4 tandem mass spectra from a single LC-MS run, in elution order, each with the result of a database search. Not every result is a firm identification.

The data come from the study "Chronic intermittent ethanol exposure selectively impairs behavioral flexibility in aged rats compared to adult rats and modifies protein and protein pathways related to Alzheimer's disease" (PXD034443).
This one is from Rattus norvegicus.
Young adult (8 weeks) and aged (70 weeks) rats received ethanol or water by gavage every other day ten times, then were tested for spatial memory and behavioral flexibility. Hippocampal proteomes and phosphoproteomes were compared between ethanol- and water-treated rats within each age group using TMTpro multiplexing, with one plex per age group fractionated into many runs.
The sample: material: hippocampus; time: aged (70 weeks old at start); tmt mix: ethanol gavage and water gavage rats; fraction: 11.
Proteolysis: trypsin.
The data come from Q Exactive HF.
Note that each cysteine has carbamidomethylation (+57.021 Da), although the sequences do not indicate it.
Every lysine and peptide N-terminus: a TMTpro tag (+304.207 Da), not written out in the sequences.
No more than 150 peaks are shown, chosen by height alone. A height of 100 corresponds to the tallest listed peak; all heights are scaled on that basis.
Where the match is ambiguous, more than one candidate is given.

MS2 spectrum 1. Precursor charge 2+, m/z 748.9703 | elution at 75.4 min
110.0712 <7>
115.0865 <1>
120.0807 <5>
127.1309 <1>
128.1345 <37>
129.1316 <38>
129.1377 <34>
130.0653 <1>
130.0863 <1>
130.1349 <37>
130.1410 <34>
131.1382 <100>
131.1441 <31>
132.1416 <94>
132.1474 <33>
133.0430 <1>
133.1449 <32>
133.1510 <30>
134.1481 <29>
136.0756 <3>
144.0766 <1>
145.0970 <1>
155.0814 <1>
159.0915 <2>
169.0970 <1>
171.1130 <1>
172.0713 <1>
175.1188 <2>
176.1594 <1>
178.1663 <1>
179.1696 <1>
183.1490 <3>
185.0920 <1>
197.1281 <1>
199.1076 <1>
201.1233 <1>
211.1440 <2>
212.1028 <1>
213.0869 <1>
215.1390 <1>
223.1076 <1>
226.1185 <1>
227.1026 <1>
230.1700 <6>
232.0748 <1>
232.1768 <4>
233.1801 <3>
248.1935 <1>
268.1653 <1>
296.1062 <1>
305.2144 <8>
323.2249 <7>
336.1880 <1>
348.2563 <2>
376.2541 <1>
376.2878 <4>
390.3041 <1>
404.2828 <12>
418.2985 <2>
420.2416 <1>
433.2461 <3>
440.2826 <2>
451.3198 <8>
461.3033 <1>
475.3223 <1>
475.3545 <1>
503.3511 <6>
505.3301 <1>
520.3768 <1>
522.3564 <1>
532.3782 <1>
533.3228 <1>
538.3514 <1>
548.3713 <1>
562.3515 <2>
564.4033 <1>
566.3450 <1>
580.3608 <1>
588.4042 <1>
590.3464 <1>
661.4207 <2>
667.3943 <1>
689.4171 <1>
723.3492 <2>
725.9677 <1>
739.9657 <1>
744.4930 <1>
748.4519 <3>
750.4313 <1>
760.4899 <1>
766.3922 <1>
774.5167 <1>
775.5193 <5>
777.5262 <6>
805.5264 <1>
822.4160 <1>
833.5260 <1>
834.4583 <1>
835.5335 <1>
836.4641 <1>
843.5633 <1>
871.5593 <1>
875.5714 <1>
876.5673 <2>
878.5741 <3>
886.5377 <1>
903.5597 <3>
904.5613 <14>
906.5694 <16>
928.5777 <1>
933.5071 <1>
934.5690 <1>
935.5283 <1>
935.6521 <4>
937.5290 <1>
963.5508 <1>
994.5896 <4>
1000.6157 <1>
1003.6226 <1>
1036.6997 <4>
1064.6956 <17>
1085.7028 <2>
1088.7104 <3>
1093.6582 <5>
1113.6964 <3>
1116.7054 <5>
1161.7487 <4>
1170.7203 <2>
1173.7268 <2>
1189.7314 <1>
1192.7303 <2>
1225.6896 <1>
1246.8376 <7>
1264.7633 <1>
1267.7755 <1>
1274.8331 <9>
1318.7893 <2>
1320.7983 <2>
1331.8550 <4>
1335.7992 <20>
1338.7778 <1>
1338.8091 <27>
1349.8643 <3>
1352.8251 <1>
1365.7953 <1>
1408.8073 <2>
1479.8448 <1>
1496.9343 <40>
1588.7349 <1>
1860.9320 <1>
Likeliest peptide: VVKEPLGF [0.99]
PTMs: only the fixed ones
Elemental formula: C59[13C]14H119N11[15N]4O17
Mass error: +0.1 ppm
Explained intensity: 74%
Backbone bonds with an ion: 7 of 7
Termini: one end was not made by the enzyme
Identified fragments:
131.14: tag reporter
132.14: tag reporter
1496.93: prec
129.13: tag reporter
128.13: tag reporter
130.13: tag reporter
130.14: tag reporter
129.14: tag reporter
132.15: tag reporter
133.14: tag reporter
131.14: tag reporter
133.15: tag reporter
134.15: tag reporter
1064.70: b(4)
404.28: b(1)
1274.83: b(6)
305.21: cleaved tag
1246.84: a(6)
503.35: b(2)
1093.66: y(7)
120.08: F immonium
994.59: y(6)
935.65: b(3)
1036.70: a(4)
1331.86: b(7)
1161.75: b(5)
376.29: a(1)
433.25: y(4)
661.42: internal-VKE
739.97: prec-H2O²⁺
336.19: y(3)
268.17: internal-PLG
475.35: a(2)
223.11: y(2)
127.13: tag reporter

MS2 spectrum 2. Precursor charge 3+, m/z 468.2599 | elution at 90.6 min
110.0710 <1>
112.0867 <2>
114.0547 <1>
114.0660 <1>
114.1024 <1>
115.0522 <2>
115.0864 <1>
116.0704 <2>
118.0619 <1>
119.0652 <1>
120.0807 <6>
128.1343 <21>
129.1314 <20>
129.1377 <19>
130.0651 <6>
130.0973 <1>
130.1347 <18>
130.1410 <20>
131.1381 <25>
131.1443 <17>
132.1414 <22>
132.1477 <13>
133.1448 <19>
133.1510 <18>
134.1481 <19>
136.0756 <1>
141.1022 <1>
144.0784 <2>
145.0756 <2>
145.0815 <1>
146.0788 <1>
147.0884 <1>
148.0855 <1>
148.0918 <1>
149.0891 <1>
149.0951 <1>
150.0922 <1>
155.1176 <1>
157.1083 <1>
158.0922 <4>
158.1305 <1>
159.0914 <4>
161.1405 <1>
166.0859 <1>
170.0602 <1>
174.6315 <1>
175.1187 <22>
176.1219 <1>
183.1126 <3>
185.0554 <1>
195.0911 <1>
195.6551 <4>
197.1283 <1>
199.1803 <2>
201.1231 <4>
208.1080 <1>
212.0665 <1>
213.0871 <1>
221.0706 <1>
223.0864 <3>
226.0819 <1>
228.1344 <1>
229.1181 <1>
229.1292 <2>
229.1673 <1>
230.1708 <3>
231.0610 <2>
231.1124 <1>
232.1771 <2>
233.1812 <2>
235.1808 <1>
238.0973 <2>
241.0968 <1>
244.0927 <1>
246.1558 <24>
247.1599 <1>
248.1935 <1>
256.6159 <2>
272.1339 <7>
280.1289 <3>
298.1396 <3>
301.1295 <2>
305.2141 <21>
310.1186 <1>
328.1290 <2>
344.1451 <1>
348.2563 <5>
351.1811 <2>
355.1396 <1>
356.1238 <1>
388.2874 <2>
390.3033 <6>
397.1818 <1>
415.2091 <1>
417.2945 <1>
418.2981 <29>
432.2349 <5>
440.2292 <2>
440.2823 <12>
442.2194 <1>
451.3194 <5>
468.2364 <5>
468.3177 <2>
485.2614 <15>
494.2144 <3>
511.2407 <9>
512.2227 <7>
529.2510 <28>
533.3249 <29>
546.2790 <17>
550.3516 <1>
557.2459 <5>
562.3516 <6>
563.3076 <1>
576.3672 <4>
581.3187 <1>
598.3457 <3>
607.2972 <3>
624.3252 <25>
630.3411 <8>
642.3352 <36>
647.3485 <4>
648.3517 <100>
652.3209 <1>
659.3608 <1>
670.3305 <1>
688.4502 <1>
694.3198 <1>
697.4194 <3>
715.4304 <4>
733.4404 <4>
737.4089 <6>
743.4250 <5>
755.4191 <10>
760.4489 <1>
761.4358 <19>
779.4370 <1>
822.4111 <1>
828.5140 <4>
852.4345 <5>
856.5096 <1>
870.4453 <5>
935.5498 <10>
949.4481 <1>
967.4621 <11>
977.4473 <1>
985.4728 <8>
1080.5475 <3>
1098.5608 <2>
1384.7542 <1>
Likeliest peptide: LDDLIN(-nh3)WAR [0.75]
Identified fragments:
648.35: b(3)
642.34: y(5)
418.30: b(1)
533.32: b(2)
529.25: y(4)
131.14: tag reporter
246.16: y(2)
175.12: y(1)
132.14: tag reporter
305.21: cleaved tag
128.13: tag reporter
130.14: tag reporter
129.13: tag reporter
133.14: tag reporter
761.44: b(4)
134.15: tag reporter
129.14: tag reporter
133.15: tag reporter
130.13: tag reporter
131.14: tag reporter
132.15: tag reporter
967.46: y(8)-H2O
755.42: y(6)
511.24: y(4)-H2O
630.34: b(3)-H2O
985.47: y(8)
512.22: y(4)-NH3
390.30: a(1)
870.45: y(7)
743.43: b(4)-H2O
432.23: y(3)
852.43: y(7)-H2O
733.44: a(4)
158.09: y(1)-NH3
159.09: W immonium
201.12: internal-DL-CO
229.13: y(2)-NH3
112.09: R-NH3 immonium
231.06: internal-DD
256.62: y(4)-NH3²⁺
247.16: y(2) M+1
344.15: internal-DDL
355.14: internal-N(-nh3)WA
415.21: y(3)-NH3
208.11: y(3)-NH3²⁺
229.12: internal-DL
176.12: y(1) M+1
157.11: y(1)-H2O
856.51: b(5)-H2O

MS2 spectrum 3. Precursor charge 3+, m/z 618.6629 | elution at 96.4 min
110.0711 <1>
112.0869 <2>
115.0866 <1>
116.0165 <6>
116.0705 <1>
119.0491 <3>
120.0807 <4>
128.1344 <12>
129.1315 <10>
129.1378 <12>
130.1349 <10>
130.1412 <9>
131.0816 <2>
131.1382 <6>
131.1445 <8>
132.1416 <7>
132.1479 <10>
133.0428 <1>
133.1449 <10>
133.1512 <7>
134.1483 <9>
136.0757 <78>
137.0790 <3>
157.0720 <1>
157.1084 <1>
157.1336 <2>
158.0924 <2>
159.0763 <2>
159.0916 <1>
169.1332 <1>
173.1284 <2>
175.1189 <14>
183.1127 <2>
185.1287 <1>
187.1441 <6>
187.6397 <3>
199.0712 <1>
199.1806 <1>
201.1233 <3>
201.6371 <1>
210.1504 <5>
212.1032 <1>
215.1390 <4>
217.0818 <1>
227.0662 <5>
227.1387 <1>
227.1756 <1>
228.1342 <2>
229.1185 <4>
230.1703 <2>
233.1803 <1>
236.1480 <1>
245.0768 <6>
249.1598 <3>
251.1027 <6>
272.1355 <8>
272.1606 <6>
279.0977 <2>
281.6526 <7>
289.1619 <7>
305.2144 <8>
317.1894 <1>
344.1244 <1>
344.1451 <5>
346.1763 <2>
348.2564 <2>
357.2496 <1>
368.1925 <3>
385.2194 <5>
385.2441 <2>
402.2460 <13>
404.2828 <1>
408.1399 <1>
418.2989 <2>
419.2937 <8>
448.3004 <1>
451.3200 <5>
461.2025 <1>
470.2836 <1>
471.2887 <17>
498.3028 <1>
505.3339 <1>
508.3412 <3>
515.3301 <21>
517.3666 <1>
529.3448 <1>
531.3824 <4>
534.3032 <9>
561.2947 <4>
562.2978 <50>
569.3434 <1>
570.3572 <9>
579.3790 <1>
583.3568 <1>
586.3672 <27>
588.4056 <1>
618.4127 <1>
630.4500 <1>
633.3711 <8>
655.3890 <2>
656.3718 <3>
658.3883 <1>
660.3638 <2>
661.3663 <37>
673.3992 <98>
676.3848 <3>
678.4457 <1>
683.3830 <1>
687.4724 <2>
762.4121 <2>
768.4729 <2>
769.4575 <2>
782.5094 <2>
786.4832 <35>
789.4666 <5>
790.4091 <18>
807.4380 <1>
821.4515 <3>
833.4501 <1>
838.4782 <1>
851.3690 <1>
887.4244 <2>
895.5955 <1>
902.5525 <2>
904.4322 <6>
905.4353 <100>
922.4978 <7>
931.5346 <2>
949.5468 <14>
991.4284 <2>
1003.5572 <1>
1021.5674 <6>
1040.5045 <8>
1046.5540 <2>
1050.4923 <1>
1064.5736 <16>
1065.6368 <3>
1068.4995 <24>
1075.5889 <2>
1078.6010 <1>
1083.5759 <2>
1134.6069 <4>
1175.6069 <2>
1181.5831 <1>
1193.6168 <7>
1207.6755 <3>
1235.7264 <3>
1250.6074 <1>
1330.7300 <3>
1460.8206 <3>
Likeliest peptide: PCVEDYLSAILNR [0.99]
PTMs: only the fixed ones
Elemental formula: C75[13C]7H133N19[15N]2O25S
Mass error: -0.5 ppm
Explained intensity: 80%
Backbone bonds with an ion: 11 of 12
Termini: one end was not made by the enzyme
Identified fragments:
905.44: b(5)
673.40: y(6)
136.08: Y immonium
562.30: b(2)
661.37: b(3)
786.48: y(7)
586.37: y(5)
1068.50: b(6)
515.33: y(4)
790.41: b(4)
1064.57: y(9)
949.55: y(8)
175.12: y(1)
402.25: y(3)
129.14: tag reporter
128.13: tag reporter
130.13: tag reporter
129.13: tag reporter
132.15: tag reporter
133.14: tag reporter
130.14: tag reporter
534.30: a(2)
134.15: tag reporter
305.21: cleaved tag
272.14: y(2)-NH3
131.14: tag reporter
633.37: a(3)
1040.50: a(6)
133.15: tag reporter
1193.62: y(10)
289.16: y(2)
132.14: tag reporter
251.10: internal-DY-CO
245.08: internal-ED
131.14: tag reporter
272.16: internal-LSA
385.22: y(3)-NH3
227.07: internal-ED-H2O
344.15: internal-VED
229.12: internal-VE
201.12: internal-LS
656.37: y(6)-NH3
137.08: Y immonium M+1
655.39: y(6)-H2O
385.24: internal-LSAI
768.47: y(7)-H2O
279.10: internal-DY
158.09: y(1)-NH3
1175.61: y(10)-H2O
887.42: b(5)-H2O
157.13: internal-AI-CO
228.13: internal-LN
173.13: internal-LS-CO
1046.55: y(9)-H2O
131.08: internal-SA-CO
769.46: y(7)-NH3
931.53: y(8)-H2O
762.41: a(4)
112.09: R-NH3 immonium
183.11: internal-LS-H2O
159.08: internal-SA
185.13: internal-AI
498.30: y(4)-NH3
1050.49: b(6)-H2O
1250.61: b(8)-H2O
199.18: internal-IL-CO
133.04: C(cam) immonium
569.34: y(5)-NH3
227.18: internal-IL
217.08: internal-ED-CO
1181.58: b(7)
157.11: y(1)-H2O
408.14: internal-EDY

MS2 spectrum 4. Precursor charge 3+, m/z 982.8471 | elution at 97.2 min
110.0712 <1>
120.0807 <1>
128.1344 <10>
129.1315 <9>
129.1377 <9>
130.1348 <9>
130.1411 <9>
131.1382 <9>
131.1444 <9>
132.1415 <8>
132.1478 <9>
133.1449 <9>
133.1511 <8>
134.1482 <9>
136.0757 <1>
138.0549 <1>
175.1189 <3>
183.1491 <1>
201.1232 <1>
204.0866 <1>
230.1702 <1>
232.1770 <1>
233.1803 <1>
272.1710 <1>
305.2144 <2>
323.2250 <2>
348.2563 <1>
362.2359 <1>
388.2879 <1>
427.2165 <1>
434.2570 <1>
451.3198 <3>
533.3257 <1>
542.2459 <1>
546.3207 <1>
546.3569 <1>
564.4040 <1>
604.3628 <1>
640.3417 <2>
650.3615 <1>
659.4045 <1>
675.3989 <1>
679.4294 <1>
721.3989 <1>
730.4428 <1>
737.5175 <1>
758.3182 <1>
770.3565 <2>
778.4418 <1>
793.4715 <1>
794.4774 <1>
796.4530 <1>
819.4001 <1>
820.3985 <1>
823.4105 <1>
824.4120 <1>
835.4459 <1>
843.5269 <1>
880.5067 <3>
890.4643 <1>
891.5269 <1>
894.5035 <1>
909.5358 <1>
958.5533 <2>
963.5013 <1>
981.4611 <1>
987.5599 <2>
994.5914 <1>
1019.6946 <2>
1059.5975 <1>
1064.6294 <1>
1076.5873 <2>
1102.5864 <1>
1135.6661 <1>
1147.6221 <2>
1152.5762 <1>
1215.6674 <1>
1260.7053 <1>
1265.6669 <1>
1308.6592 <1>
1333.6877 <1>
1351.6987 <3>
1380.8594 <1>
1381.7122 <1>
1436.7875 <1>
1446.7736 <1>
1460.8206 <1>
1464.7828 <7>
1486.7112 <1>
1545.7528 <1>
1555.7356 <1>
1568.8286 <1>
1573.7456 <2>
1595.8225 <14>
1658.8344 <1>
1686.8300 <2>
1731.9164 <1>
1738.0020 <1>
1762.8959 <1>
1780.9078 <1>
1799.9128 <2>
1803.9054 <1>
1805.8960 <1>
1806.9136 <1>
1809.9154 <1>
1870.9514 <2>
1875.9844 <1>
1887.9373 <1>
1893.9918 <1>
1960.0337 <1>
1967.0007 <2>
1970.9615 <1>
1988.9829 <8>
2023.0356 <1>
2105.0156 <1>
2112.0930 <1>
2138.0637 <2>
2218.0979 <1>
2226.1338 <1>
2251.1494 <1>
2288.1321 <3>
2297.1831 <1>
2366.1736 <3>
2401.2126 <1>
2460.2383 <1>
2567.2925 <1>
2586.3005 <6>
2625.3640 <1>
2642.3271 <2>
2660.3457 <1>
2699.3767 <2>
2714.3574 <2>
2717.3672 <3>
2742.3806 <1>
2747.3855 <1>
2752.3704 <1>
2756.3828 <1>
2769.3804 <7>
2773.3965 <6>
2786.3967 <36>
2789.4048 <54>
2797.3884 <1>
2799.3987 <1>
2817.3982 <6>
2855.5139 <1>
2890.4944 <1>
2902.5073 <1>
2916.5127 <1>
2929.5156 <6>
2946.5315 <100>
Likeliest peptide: GPSIALDTACSSSLLALQNAYQAIR plus a sodium ion in place of a proton (+21.982 Da), site not determined [0.40]
Identified fragments:
2946.53: prec
128.13: tag reporter
129.14: tag reporter
130.14: tag reporter
133.14: tag reporter
132.15: tag reporter
131.14: tag reporter
129.13: tag reporter
131.14: tag reporter
130.13: tag reporter
134.15: tag reporter
132.14: tag reporter
133.15: tag reporter
175.12: y(1)
2288.13: y(21)
2642.33: b(23)-NH3
1870.95: b(16)
1686.83: b(14)
1967.00: y(18)
1573.75: b(13)
1799.91: b(15)
1147.62: y(10)
305.21: cleaved tag
1076.59: y(9)
362.24: b(1)
1260.71: y(11)
730.44: b(5)
659.40: b(4)
2297.18: b(20)
963.50: y(8)
2112.09: b(18)
835.45: y(7)
136.08: Y immonium
1658.83: a(14)
2460.24: b(21)
2401.21: y(22)
721.40: y(6)
1545.75: a(13)
843.53: b(6)
546.32: b(3)
2226.13: b(19)
1486.71: b(12)
1555.74: b(13)-H2O
1460.82: y(13)
2567.29: y(24)-H2O
650.36: y(5)